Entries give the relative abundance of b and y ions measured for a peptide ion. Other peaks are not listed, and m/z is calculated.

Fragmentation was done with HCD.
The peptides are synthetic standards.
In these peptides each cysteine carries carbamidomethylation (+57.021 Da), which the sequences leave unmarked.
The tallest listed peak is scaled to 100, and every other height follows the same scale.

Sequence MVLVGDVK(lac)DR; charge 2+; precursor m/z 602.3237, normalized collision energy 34
175.119 23 y1
231.116 66 b2
290.146 2 y2
344.200 26 b3
443.269 1 b4
490.262 6 y3
589.330 30 y4
704.357 10 y5
761.379 100 y6
860.447 59 y7
973.531 60 y8
1072.600 6 y9

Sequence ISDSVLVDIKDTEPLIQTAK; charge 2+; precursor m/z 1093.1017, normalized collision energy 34
147.113 30 y1
201.123 29 b2
218.150 12 y2
316.150 25 b3
319.198 34 y3
403.182 27 b4
447.256 36 y4
502.251 64 b5
560.340 26 y5
615.335 25 b6
714.403 11 b7
770.477 100 y7
829.430 19 b8
842.480 10 y15^2
899.520 12 y8
1000.567 28 y9
1115.594 30 y10
1243.689 41 y11
1356.773 25 y12
1415.726 9 b13
1471.800 51 y13
1570.869 25 y14
1683.953 17 y15

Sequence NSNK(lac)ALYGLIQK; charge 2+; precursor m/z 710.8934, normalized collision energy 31
147.113 39 y1
202.082 38 b2
275.171 55 y2
316.125 24 b3
388.255 25 y3
501.340 2 y4
516.241 70 b4
553.334 1 y9^2
558.361 70 y5
587.278 29 b5
700.362 2 b6
721.424 100 y6
834.508 74 y7
905.545 75 y8
1105.662 39 y9
1219.704 28 y10

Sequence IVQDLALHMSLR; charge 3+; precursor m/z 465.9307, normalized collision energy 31
175.119 100 y1
213.160 29 b2
288.203 6 y2
322.171 27 y5^2
341.218 4 b3
375.235 15 y3
378.713 4 y6^2
414.231 20 y7^2
470.773 16 y8^2
506.276 29 y4
511.279 3 b9^2
528.287 26 y9^2
569.329 1 b5
592.316 28 y10^2
611.337 1 b11^2
641.850 10 y11^2
643.334 40 y5
756.419 13 y6
827.456 12 y7
940.540 9 y8
1055.567 7 y9

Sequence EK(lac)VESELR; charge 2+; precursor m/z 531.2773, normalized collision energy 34
175.119 14 y1
288.203 21 y2
330.166 16 b2
366.698 1 y6^2
417.246 5 y3
429.234 4 b3
466.756 2 y7^2
504.278 36 y4
633.320 72 y5
732.389 100 y6
932.505 3 y7

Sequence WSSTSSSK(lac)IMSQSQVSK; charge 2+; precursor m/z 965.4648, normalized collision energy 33
147.113 25 y1
234.145 69 y2
274.119 35 b2
333.213 42 y3
461.272 26 y4
548.304 47 y5
676.362 16 y6
691.353 11 y12^2
763.394 76 y7
894.435 100 y8
1007.519 50 y9
1207.635 19 y10
1294.667 16 y11
1381.699 12 y12